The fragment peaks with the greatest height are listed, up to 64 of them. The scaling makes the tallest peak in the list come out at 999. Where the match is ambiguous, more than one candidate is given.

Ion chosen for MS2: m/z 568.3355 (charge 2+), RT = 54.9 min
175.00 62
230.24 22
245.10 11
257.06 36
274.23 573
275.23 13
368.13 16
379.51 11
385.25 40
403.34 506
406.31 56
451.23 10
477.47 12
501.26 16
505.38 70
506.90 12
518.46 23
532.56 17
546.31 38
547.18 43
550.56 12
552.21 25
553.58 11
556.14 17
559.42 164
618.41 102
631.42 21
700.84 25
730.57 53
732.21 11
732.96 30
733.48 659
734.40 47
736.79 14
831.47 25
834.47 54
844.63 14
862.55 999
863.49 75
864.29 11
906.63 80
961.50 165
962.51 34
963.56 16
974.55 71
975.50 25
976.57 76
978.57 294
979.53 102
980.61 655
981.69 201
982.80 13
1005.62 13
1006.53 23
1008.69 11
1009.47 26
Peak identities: {"274.23": "y2 +VR", "403.34": "y3 +E", "631.42": "y5 +ID", "730.57": "y6 +V", "406.31": "b1 +(tmtpro)-T", "505.38": "b2 +V", "618.41": "b3 +I", "733.48": "b4 +D", "862.55": "b5 +E", "961.50": "b6 +V", "385.25": "y3-H2O", "834.47": "a5", "559.42": "prec-H2O++", "734.40": "b4 13C", "863.49": "b5 13C", "962.51": "b6 13C"}
Call: (tmtpro)-TVIDEVR (0.99)
Molecular formula: C43[13C]7H87N11[15N]2O16 | Intensity explained: 63% | Bond coverage: 6 of 6 | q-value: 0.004 | Measured neutral mass: 1134.656 Da | Residues whose order the peaks leave open: none

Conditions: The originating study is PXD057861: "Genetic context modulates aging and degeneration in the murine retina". The sample was sourced from Mus musculus. Sample conditions: material: retina; mixed conditions: nine mouse strains at 4, 12 and 18 months, both sexes, plus pooled carrier channel. The protease used was trypsin. Instrument: Orbitrap Eclipse, CID. The fragment scans are low resolution (about ±0.5 m/z).